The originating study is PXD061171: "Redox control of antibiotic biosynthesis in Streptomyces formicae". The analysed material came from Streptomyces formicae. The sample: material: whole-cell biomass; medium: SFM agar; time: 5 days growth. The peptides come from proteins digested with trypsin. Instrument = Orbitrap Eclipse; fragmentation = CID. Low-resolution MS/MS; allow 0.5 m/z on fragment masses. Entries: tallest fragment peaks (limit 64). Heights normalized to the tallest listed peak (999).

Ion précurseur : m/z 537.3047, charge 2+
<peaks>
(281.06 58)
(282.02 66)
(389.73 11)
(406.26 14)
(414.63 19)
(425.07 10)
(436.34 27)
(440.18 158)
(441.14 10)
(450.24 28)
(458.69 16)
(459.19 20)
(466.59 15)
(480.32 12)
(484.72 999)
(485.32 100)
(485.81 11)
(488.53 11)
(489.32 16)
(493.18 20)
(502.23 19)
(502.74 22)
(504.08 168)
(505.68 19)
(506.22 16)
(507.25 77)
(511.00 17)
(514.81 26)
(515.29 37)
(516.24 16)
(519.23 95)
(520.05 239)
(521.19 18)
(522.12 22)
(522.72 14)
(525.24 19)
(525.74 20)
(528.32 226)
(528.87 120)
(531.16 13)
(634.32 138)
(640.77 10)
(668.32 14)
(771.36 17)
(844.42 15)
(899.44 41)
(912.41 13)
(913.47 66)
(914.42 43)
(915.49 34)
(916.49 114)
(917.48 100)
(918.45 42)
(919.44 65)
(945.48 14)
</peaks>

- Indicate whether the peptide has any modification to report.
  Yes, record a TMTpro tag on the N-terminus.

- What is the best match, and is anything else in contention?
  - [TMTpro]-TVEHGAR (0.98)

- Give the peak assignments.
  440.18 -> y4; 441.14 -> y4 iso1; 528.32 -> prec-H2O^2; 634.32 -> b3; 899.44 -> b6

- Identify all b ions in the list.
  b3 and b6.

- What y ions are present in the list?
  y4.

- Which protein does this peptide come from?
  Conserved OsmC-like protein (KY5_0680c, A0A291Q2G6), residues 125 to 131.